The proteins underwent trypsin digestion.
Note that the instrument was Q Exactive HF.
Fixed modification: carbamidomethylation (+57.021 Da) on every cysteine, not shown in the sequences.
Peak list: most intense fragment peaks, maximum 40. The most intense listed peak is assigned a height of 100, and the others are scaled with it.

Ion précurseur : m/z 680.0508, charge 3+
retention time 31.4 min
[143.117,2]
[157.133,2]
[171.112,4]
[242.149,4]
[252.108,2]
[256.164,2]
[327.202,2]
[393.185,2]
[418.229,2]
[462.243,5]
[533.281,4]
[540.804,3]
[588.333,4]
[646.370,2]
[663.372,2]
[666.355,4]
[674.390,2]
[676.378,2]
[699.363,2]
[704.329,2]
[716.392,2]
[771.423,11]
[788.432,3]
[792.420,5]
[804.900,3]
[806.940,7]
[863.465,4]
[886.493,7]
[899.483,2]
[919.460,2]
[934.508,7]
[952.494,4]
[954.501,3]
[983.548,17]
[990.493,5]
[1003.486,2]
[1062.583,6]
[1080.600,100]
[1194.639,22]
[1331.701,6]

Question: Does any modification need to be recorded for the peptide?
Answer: No, there is none to report.

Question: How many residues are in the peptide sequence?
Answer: Peptide length = 21 residues.

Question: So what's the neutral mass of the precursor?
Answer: The value is 2037.131 Da, the product of (m/z − 1.00728) and 3.

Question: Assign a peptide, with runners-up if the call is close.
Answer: VAAALAPLHNPPGLQGIEAAK, probability 0.99

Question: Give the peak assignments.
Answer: 1080.600 [y(11)], 1194.639 [y(12)], 983.548 [y(10)], 771.423 [y(15)²⁺], 806.940 [y(16)²⁺], 886.493 [y(9)], 1331.701 [y(13)], 1062.583 [y(11)-H2O], 462.243 [int PLHN], 666.355 [y(13)²⁺], 171.112 [b(2)], 242.149 [b(3)], 588.333 [y(6)], 540.804 [y(11)²⁺], 716.392 [y(7)], 327.202 [int AAAL], 143.117 [a(2)], 418.229 [y(4)], 699.363 [y(7)-NH3], 256.164 [int AAL], 252.108 [int HN]

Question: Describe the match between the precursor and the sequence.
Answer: Taking 680.0530 as the calculated m/z, the error equals -3.2 ppm.

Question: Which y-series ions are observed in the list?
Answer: y4, y6, y7, y9, y10, y11, y12, y13, y15 and y16.

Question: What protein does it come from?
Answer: Probable acetate kinase (PPAR00522_LOCUS19293, A0A7S0VF08, Polytomella parva), residues 125 to 145.

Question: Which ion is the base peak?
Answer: Identity of m/z 1080.600: y(11) - the last 11 residues (PPGLQGIEAAK), charge 1+.